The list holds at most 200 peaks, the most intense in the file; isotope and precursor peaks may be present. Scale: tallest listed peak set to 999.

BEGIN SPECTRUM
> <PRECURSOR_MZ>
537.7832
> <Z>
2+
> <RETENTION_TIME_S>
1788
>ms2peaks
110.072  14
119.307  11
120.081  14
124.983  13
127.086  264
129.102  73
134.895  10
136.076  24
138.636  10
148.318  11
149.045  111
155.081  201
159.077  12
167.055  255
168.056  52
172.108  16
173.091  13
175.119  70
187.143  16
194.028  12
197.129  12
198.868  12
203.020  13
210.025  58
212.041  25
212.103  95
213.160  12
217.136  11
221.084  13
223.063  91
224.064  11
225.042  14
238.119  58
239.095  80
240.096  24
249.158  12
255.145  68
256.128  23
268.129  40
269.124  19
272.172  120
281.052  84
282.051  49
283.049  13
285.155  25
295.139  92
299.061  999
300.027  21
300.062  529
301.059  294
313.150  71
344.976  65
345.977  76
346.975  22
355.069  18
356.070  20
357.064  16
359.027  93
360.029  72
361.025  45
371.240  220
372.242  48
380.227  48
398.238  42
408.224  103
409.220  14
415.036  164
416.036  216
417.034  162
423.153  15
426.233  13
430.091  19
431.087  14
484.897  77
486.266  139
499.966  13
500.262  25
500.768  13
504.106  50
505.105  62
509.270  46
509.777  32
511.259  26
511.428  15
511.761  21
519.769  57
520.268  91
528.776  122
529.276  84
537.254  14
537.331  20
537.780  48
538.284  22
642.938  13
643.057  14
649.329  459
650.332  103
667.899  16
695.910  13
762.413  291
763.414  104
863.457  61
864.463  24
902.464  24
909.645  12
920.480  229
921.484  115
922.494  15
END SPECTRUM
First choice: GPGTLYDVPR (confidence 0.99)
PTMs: none
Elemental formula: C48H75N13O15
Share of listed intensity explained: 42%
From protein: Breast cancer anti-estrogen resistance protein 1 (BCAR1, P56945)
Protein positions: 382-391
Matched peaks: a2 127.086; imm. Y 136.076; b2 155.081; y1 175.119; b3 212.103; internal PGT-H2O 238.119; y2-NH3 255.145; internal PGT 256.128; y2 272.172; a4 285.155; b4-H2O 295.139; b4 313.150; y3 371.240; y3 M+1 372.242; a5 398.238; b5-H2O 408.224; b5 426.233; y4 486.266; y9-H2O^2 500.262; y9-H2O^2 M+1 500.768; y9^2 509.270; precursor-H2O^2 528.776; precursor-H2O^2 M+1 529.276; precursor^2 537.780; precursor^2 M+1 538.284; y5 649.329; y5 M+1 650.332; y6 762.413; y6 M+1 763.414; y7 863.457; y7 M+1 864.463; y8-H2O 902.464; y8 920.480; y8 M+1 921.484; y8 M+2 922.494

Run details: In terms of species, the sample is from Homo sapiens. Recorded for this sample: strain: HUVEC; material: endothelial cell lysate immunoprecipitate; genotype: wild-type p130Cas overexpression; treatment: untreated; time: 0 min; extract: p130Cas IP; method: nanoLC-MS/MS Q Exactive, label-free DDA. Fragmentation mode: HCD.